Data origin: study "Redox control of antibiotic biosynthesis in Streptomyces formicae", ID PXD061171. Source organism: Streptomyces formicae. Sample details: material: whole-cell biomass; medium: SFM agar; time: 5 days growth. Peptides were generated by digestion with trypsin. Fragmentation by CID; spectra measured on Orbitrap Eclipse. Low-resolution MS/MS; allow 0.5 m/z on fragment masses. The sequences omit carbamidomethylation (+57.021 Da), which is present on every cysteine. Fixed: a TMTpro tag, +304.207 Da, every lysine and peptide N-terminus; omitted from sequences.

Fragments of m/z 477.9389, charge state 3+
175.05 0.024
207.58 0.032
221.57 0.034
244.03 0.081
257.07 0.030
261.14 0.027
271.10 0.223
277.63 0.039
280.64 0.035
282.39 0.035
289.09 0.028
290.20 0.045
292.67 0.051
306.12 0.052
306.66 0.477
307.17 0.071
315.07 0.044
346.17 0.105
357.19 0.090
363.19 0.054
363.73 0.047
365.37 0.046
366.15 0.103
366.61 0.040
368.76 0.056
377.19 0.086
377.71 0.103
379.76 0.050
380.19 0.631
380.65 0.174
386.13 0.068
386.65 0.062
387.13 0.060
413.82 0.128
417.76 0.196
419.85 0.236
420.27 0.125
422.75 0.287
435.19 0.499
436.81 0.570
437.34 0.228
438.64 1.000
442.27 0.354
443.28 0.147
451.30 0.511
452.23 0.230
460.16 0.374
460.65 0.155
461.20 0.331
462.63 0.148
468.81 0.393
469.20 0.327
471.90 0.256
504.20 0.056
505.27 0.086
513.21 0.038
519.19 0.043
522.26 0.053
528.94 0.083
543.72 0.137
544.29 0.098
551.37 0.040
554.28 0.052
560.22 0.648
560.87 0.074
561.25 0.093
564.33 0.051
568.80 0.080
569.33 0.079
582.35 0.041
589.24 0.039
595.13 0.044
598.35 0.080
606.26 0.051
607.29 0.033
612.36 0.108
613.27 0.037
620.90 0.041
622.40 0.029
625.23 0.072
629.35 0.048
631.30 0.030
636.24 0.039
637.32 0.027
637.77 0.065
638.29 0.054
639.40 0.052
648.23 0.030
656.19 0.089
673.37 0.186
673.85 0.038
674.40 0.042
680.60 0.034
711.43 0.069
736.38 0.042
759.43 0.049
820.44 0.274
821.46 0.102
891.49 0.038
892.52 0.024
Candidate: HVAFIVDGNR
Conf.: 99%
Modified residues: only the fixed ones
Elemental formula: C58[13C]7H103N17[15N]2O17
Calculated mass: 1430.7955 Da
Explained intensity: 37%
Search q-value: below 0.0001
Protein's organism: Streptomyces formicae
Neutral mass: 1430.795 Da
What each peak is:
| m/z | ion |
|---|---|
| 560.22 | y5+ |
| 380.19 | b4++ |
| 436.81 | b5++ |
| 306.66 | b3++ |
| 442.27 | b1+ |
| 461.20 | y4+ |
| 820.44 | y7+ |
| 471.90 | prec-H2O+++ |
| 271.10 | y2-H2O+ or b2++ |
| 673.37 | y6+ |
| 443.28 | b1+ 13C |
| 543.72 | b7++ |
| 612.36 | b3+ |
| 346.17 | y3+ |
| 821.46 | y7+ 13C |
| 759.43 | b4+ |
| 629.35 | b9++ |
| 891.49 | y8+ |
| 613.27 | b3+ 13C |
| 280.64 | y5++ |
| 289.09 | y2+ |
| 175.05 | y1+ |
| 892.52 | y8+ 13C |